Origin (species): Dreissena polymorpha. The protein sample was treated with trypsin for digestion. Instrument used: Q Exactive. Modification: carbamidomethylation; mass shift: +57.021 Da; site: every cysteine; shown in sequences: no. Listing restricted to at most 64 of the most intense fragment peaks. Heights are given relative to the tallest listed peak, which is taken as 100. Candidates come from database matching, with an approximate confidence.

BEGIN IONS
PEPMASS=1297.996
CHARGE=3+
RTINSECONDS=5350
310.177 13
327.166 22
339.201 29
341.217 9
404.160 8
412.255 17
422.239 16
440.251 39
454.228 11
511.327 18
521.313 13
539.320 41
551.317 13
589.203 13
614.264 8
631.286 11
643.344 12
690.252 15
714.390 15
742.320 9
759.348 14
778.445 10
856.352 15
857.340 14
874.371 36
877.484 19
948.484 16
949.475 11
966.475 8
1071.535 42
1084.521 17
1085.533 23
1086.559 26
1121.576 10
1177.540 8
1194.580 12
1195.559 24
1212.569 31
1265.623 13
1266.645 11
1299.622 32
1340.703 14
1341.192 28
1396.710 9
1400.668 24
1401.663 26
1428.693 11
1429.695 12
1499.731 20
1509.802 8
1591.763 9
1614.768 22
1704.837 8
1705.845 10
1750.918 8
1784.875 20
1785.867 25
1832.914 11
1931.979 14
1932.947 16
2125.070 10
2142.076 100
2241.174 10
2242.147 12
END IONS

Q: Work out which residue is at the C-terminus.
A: K, that is, lysine.

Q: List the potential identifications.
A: IATCANQDPLQPTAGLVPLFGIDVWEHAYYLQYK
Probability: 0.90
Other candidates: nothing close

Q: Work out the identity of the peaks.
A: 310.177 y2, 551.317 y4, 714.390 y5, 948.484 y7, 1085.533 y8, 1400.668 y10, 1499.731 y11, 1614.768 y12, 1784.875 y14, 966.475 y15 2+, 2142.076 y17, 1071.535 y17 2+, 2241.174 y18, 1340.703 y23 2+, 1509.802 y26 2+, 631.286 b6, 759.348 b7, 874.371 b8, 1084.521 b10, 1212.569 b11, 2125.070 y17-NH3, 614.264 b6-NH3, 742.320 b7-NH3, 856.352 b8-H2O, 857.340 b8-NH3, 1194.580 b11-H2O, 1195.559 b11-NH3, 327.166 internal QPT, 339.201 internal PLQ, 341.217 internal AGLV, 404.160 internal ATCA, 440.251 internal LQPT, 454.228 internal QDPL, 539.320 internal PTAGLV, 643.344 internal PLFGID, 1401.663 y10 isotope, 1785.867 y14 isotope

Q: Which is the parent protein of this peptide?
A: Superoxide dismutase (DPMN_013072, A0A9D4N6P8), residues 161 to 194.

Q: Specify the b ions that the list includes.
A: b6, b7, b8, b10 and b11.